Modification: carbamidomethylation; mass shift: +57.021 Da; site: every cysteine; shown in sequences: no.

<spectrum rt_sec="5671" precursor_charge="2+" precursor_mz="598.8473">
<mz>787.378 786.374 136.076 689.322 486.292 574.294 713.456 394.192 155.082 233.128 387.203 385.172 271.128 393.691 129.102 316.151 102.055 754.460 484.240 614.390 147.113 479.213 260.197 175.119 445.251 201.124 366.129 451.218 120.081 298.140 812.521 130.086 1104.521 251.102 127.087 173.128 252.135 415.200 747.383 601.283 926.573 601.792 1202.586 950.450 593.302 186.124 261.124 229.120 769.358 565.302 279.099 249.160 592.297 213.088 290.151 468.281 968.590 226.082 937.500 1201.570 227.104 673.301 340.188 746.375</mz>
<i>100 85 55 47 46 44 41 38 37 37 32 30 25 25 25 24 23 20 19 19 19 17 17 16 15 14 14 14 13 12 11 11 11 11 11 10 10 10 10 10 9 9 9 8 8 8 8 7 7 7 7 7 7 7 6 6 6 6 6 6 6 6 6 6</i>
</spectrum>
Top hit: (fo)-LENVVKPEIK
Chance of being right: 85%
Mods: formylation on the N-terminus
Formula: C54H93N13O17
Precursor mass error: -1.0 ppm
Matched intensity: 27%
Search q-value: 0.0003
Residues the ladder does not order: L1-E2, P7-E8
Ions assigned: 486.292 y4, 713.456 y6, 385.172 b3, 271.128 b2, 129.102 y1-18, 102.055 imm E, 484.240 b4, 614.390 y5, 147.113 y1, 260.197 y2, 812.521 y7, 130.086 y1-17, 926.573 y8, 565.302 b5-18, 468.281 y4-18, 937.500 b8, 340.188 internal PEI

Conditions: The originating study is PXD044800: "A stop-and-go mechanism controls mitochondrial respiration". Material from Saccharomyces cerevisiae was analysed. Proteolytic enzyme: trypsin. Note that the instrument was Orbitrap Exploris 480.